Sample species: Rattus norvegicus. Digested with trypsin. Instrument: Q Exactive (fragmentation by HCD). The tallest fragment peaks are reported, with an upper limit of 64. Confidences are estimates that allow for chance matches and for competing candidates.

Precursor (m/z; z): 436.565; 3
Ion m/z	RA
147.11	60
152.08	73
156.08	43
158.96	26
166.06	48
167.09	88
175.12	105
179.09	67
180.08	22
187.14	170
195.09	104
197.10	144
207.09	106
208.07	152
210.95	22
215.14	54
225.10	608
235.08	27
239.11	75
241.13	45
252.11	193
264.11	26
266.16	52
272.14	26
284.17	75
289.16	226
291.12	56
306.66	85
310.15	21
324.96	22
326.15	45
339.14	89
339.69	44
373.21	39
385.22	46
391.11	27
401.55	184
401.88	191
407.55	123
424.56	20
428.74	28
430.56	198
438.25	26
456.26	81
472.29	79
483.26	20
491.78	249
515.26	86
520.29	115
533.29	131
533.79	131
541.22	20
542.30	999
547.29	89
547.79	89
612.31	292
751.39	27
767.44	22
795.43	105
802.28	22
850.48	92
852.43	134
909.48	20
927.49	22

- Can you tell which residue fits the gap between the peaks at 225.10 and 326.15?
  Peak-to-peak difference 101.05; matches threonine (T), residue mass 101.05.

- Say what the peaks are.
  y1 +R (175.12), y2 +N (289.16), y4 +PE (515.26), y5 +P (612.31), y5^2 (306.66), y8^2 +ITR (491.78), y9^2 +T (542.30), y10^3 +H (407.55), b2 +SH (225.10), b3 +T (326.15), y2-17 (272.14), y6-17 (751.39), y7-17 (852.43), y8-17^2 (483.26), y9-18^2 (533.29), b2-18 (207.09), b6-18^2 (339.69), a2 (197.10), precursor-18^3 (430.56), internal-TI-28 (187.14), internal-TI (215.14), internal-HT (239.11), internal-TITR (472.29), y9-18^2 13C (533.79)

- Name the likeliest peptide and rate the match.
  1. SHTITRPPENR, 99%